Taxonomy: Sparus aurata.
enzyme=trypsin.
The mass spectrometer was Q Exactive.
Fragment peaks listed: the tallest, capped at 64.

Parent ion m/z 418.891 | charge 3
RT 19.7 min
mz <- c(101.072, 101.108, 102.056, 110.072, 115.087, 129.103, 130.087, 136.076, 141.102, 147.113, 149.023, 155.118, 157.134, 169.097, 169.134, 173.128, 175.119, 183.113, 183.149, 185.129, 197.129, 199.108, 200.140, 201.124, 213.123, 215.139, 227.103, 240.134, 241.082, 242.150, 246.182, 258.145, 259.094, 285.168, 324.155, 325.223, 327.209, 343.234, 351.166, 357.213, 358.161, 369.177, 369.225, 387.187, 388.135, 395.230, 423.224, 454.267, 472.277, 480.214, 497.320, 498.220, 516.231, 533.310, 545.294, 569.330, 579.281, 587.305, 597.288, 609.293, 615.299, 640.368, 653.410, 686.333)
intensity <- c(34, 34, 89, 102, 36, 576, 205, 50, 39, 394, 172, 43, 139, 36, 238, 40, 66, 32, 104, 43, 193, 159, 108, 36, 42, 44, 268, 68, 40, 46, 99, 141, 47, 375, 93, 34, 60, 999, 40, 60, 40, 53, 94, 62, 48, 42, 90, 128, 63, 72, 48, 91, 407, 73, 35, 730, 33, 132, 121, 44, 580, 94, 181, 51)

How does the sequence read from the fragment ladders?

With m/z 418.891 and charge 3+, the precursor has a neutral mass of 1253.651 Da.

Stepping through the y ions from the C-terminus, beginning from water plus a proton (19.018):
y1 147.113: +128.095 = K
y2 246.182: +99.069 = V
y3 343.234: +97.052 = P
y4 472.277: +129.043 = E
y5 569.330: +97.053 = P
y6 640.368: +71.038 = A
What remains between the final y ion and the whole peptide (MH+)? 614.29 = residues not identified by this step

b fragments, read from the N-terminus, starting with one proton (1.007):
b2 258.145: +257.138 = maybe E + K, or R + T; order not shown
b3 387.187: +129.042 = E
b4 516.231: +129.044 = E
b5 615.299: +99.068 = V
b6 686.333: +71.034 = A

Together the steps give [257.138 Da]EEVAPEPVK, with each open stretch written as its mass.

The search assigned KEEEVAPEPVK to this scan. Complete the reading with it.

257.138 = KE (calculated 257.138)
Total: 1253.650 Da calculated, 1253.651 Da from the precursor.

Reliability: very strong, 99%
Labelled peaks:
y1: 147.11
y2: 246.18
y3: 343.23
y4: 472.28
y5: 569.33
y5^2: 285.17
y6: 640.37
b2: 258.15
b3: 387.19
b4: 516.23
b5: 615.30
b6: 686.33
y1-18: 129.10
y1-17: 130.09
y3-18: 325.22
y4-18: 454.27
b2-18: 240.13
b3-18: 369.18
b4-18: 498.22
b5-18: 597.29
a1: 101.11
a5: 587.31
internal AP-28: 141.10
internal AP: 169.10
internal PV-28: 169.13
internal PV: 197.13
internal PE-28: 199.11
internal PE: 227.10
internal EE-18: 241.08
internal EE: 259.09
internal PEP: 324.16
internal EEV: 358.16
internal EEE: 388.14
internal PEPV: 423.22
E immonium: 102.06
Looks chimeric with: AIGVKPPR (2+), giving y1 175.12, b2 185.13, b3 242.15, y3 369.23, y4 497.32, y6 653.41